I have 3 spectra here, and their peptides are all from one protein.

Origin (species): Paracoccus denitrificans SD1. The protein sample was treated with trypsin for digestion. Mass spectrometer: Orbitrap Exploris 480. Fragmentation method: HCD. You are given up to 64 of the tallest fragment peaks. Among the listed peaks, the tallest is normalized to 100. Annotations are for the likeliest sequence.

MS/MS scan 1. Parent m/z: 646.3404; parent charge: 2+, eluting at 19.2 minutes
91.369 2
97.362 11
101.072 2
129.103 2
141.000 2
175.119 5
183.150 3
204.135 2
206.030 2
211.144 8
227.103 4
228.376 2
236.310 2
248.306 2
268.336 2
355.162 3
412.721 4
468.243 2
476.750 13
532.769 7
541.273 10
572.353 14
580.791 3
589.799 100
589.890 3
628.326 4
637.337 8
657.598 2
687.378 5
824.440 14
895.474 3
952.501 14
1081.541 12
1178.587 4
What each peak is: immonium Q = 101.072, y(1) = 175.119, a(2) = 183.150, b(2) = 211.144, PE internal = 227.103, PEGA internal = 355.162, y(7)++ = 412.721, b(5) = 468.243, y(9)++ = 476.750, y(10)++ = 541.273, y(5) = 572.353, y(11)-H2O++ = 580.791, y(11)++ = 589.799, prec-H2O++ = 637.337, y(6) = 687.378, y(7) = 824.440, y(8) = 895.474, y(9) = 952.501, y(10) = 1081.541, y(11) = 1178.587
Rank 1: IPEGAHDGQVIR
Reliability: 0.99
Runners-up: none

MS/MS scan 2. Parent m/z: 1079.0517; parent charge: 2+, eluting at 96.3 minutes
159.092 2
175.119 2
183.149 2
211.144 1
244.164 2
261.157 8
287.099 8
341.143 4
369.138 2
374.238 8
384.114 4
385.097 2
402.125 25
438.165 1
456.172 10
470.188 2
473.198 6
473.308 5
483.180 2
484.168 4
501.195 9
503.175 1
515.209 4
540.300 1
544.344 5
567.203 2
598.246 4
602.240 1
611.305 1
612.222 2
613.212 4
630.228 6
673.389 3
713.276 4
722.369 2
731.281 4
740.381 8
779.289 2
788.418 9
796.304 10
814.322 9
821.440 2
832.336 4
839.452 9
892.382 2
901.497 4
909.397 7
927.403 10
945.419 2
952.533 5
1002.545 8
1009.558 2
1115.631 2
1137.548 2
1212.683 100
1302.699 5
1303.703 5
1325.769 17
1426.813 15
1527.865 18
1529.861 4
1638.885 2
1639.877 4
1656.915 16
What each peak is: LP-CO internal = 183.149, LP internal = 211.144, y(3) = 261.157, b(3) = 287.099, y(4) = 374.238, b(4)-H2O = 384.114, b(4)-NH3 = 385.097, b(4) = 402.125, a(5) = 473.198, y(5) = 473.308, b(5)-H2O = 483.180, b(5)-NH3 = 484.168, b(5) = 501.195, PITID internal = 540.300, y(6) = 544.344, b(6)-H2O = 612.222, b(6)-NH3 = 613.212, y(7) = 673.389, b(7)-H2O = 713.276, b(7) = 731.281, y(8) = 788.418, b(8)-H2O = 814.322, b(8) = 832.336, y(9) = 901.497, b(9)-H2O = 927.403, b(9) = 945.419, y(10) = 1002.545, y(11) = 1115.631, b(11)-H2O = 1137.548, y(12) = 1212.683, y(13) = 1325.769, y(14) = 1426.813, y(15) = 1527.865, y(16)-H2O = 1638.885, y(16)-NH3 = 1639.877, y(16) = 1656.915
Rank 1: DGNDVETTLPITIDEAVLGGK
Reliability: 0.99
Runners-up: none

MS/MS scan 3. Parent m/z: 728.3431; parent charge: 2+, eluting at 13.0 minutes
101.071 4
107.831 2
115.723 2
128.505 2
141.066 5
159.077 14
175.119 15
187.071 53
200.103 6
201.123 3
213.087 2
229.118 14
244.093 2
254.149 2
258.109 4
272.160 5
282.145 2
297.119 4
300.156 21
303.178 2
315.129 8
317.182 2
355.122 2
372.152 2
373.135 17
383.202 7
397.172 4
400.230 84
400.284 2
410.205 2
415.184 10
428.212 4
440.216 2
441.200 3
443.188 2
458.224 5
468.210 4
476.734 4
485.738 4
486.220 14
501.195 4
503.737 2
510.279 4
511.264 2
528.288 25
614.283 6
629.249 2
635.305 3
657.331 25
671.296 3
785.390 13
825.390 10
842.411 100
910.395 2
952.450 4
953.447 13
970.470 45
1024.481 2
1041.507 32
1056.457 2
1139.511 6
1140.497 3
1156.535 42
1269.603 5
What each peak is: immonium Q = 101.071, a(2) = 159.077, y(1) = 175.119, b(2) = 187.071, AQ internal = 200.103, ID-CO internal = 201.123, ID internal = 229.118, QE internal = 258.109, a(3) = 272.160, b(3)-H2O = 282.145, b(3) = 300.156, y(2) = 303.178, DAQ internal = 315.129, DAQG internal = 372.152, y(3)-NH3 = 383.202, b(4)-H2O = 397.172, y(3) = 400.230, b(4) = 415.184, IDAQ internal = 428.212, QGQE internal = 443.188, a(5) = 458.224, b(5)-H2O = 468.210, y(8)-H2O++ = 476.734, y(8)++ = 485.738, b(5) = 486.220, y(4)-H2O = 510.279, y(4)-NH3 = 511.264, y(4) = 528.288, b(6) = 614.283, y(5) = 657.331, b(7) = 671.296, y(6) = 785.390, y(7)-NH3 = 825.390, y(7) = 842.411, b(9)-H2O = 910.395, y(8)-NH3 = 953.447, y(8) = 970.470, y(9)-NH3 = 1024.481, y(9) = 1041.507, b(10) = 1056.457, y(10)-NH3 = 1139.511, y(10) = 1156.535
Rank 1: GEIDAQGQEQPQR
Reliability: 0.99
Runners-up: none

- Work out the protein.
  Chaperone DnaJ domain protein (Pden_0507, A1AZC5).

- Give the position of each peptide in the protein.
  GEIDAQGQEQPQR (67-79), IPEGAHDGQVIR (165-176), DGNDVETTLPITIDEAVLGGK (208-228).

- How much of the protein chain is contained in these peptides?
  The peptides include 46 of the 304 residues of the protein (15%).